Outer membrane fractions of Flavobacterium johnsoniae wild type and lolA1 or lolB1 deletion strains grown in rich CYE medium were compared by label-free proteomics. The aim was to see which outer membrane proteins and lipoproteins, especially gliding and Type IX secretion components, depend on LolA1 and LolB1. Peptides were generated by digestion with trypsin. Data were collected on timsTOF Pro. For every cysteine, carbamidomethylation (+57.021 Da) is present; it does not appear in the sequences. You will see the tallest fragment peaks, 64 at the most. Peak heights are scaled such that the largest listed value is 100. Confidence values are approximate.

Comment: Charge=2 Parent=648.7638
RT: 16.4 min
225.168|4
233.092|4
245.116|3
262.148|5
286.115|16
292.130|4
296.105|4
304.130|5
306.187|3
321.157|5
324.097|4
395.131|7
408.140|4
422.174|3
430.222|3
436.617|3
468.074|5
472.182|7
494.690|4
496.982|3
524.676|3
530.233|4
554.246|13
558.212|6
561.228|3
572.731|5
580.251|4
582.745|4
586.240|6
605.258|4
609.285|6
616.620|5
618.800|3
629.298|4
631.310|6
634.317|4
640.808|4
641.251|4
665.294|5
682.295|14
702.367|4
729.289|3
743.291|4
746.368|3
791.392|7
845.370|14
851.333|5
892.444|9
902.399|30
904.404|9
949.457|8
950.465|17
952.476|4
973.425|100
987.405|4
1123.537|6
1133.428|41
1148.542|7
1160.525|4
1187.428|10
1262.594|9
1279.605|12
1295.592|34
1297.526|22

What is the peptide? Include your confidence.
YCAGYQYEDK
Confidence: very strong

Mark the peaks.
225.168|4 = unknown
233.092|4 = unknown
245.116|3 = y2-17
262.148|5 = unknown
286.115|16 = unknown
292.130|4 = internal AGY
296.105|4 = a2
304.130|5 = unknown
306.187|3 = unknown
321.157|5 = unknown
324.097|4 = b2
395.131|7 = b3
408.140|4 = internal YED
422.174|3 = unknown
430.222|3 = unknown
436.617|3 = unknown
468.074|5 = unknown
472.182|7 = unknown
494.690|4 = unknown
496.982|3 = unknown
524.676|3 = unknown
530.233|4 = unknown
554.246|13 = y4
558.212|6 = unknown
561.228|3 = unknown
572.731|5 = unknown
580.251|4 = unknown
582.745|4 = unknown
586.240|6 = unknown
605.258|4 = unknown
609.285|6 = unknown
616.620|5 = unknown
618.800|3 = unknown
629.298|4 = unknown
631.310|6 = unknown
634.317|4 = unknown
640.808|4 = unknown
641.251|4 = unknown
665.294|5 = unknown
682.295|14 = y5
702.367|4 = unknown
729.289|3 = unknown
743.291|4 = b6
746.368|3 = unknown
791.392|7 = unknown
845.370|14 = y6
851.333|5 = unknown
892.444|9 = unknown
902.399|30 = y7
904.404|9 = unknown
949.457|8 = unknown
950.465|17 = unknown
952.476|4 = unknown
973.425|100 = y8
987.405|4 = unknown
1123.537|6 = unknown
1133.428|41 = unknown
1148.542|7 = unknown
1160.525|4 = unknown
1187.428|10 = unknown
1262.594|9 = unknown
1279.605|12 = unknown
1295.592|34 = unknown
1297.526|22 = unknown

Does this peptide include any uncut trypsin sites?
No.

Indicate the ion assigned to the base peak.
The ion y8 accounts for m/z 973.425: the last 8 residues (AGYQYEDK), charge 1+.